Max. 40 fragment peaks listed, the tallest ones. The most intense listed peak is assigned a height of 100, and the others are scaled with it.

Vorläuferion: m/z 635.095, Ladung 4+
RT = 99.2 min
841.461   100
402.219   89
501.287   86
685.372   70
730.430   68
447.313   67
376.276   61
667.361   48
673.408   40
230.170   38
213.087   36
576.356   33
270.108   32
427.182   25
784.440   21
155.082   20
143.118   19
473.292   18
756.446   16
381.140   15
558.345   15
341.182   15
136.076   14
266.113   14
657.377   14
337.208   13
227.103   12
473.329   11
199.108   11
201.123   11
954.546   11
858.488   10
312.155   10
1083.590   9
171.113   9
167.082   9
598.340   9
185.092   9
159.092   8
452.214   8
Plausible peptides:
* (+229.16)-GDVPSVGLEGPDVDLQGPEAK(+229.16) (prob. 99%)
Formula: C105[13C]8H183N25[15N]2O38
Bond coverage: 14 of 20
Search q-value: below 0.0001
Protein match: Neuroblast differentiation-associated protein AHNAK (AHNAK, Q09666)
Position in protein: 5210-5230
Taxon: Homo sapiens
Marked peaks:
143.12  internal-GL-CO
155.08  internal-GP
167.08  internal-PS-H2O
171.11  internal-GL
185.09  internal-PS
199.11  internal-PE-CO
213.09  internal-PD
227.10  internal-PE
230.17  cleaved tag
270.11  internal-GPD
312.16  internal-DVP
337.21  y4²⁺
341.18  internal-PSVG
376.28  y1
402.22  b2
427.18  internal-PDVD
447.31  y2
473.29  a3
501.29  b3
558.35  y3-H2O
576.36  y3
598.34  b4
657.38  a5
667.36  b5-H2O
673.41  y4
685.37  b5
730.43  y5
756.45  a6
784.44  b6
841.46  b7
858.49  y6
954.55  b8
1083.59  b9

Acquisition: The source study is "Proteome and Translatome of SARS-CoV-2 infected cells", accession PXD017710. The sample was prepared from Homo sapiens. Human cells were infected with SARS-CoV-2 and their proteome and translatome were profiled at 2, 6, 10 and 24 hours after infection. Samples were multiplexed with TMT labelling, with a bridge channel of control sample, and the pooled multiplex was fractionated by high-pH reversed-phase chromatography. Protein cleavage by trypsin. Fragmentation: HCD; instrument: Q Exactive HF.